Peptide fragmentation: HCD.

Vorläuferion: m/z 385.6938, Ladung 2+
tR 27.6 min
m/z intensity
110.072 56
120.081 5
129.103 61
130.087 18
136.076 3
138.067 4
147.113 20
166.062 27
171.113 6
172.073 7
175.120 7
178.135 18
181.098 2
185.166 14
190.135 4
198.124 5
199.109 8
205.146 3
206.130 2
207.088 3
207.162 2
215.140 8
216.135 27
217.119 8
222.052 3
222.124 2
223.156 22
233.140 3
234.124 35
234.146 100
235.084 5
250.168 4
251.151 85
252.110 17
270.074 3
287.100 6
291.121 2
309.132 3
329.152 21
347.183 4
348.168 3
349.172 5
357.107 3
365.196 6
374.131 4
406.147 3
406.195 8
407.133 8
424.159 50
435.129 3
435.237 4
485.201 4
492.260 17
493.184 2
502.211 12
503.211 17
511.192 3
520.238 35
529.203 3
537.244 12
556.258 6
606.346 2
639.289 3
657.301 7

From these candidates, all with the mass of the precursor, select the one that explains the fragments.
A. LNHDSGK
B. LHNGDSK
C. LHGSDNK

B, namely LHNGDSK.

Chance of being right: 99%
Annotated peaks:
- y_1, 147.113
- y_2, 234.146
- y_3, 349.172
- y_4, 406.195
- y_5, 520.238
- y_6, 657.301
- y_6++, 329.152
- b_2, 251.151
- b_3, 365.196
- b_5, 537.244
- y_1-H2O, 129.103
- y_1-NH3, 130.087
- y_2-H2O, 216.135
- y_2-NH3, 217.119
- y_5-NH3, 503.211
- y_5-NH3++, 252.110
- y_6-H2O, 639.289
- b_2-H2O, 233.140
- b_3-H2O, 347.183
- b_3-NH3, 348.168
- a_2, 223.156
- int. NG, 172.073
- int. NGD, 287.100
- int. HNG, 309.132
- int. NGDS, 374.131
- int. HNGD, 424.159
- imm H, 110.072